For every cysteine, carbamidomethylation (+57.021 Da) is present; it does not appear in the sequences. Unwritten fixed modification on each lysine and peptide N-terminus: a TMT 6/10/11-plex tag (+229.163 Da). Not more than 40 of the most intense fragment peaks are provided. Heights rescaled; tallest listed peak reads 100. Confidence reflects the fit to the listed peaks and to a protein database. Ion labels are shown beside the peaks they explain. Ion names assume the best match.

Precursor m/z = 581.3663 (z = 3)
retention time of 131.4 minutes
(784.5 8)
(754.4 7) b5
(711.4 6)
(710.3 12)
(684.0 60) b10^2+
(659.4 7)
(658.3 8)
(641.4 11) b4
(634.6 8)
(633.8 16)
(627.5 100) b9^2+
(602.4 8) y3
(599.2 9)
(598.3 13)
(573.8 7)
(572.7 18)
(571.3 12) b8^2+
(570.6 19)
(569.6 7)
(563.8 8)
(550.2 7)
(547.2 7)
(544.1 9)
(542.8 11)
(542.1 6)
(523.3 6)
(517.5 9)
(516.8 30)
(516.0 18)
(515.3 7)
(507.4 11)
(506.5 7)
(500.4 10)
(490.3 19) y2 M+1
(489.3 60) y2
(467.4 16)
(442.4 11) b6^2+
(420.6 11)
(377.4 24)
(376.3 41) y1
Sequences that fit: {"QLAVLEEQILK": 0.99}
PTMs: only the fixed ones
Chemical formula: C74[13C]8H142N16[15N]2O22
Theoretical neutral mass: 1741.0755 Da
Precursor mass error: +0.9 ppm
Intensity explained: 50%
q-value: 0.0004
Neutral mass: 1741.077 Da

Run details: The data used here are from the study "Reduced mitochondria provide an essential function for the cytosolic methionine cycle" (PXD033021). The origin of the sample is Paratrimastix pyriformis. The sample: material: cells; tmt channels: differential centrifugation subcellular fractions (LOPIT). Protease: trypsin. The fragmentation method was CID, and the measurements were made on Orbitrap Fusion. Expect fragment mass errors of up to 0.5 m/z.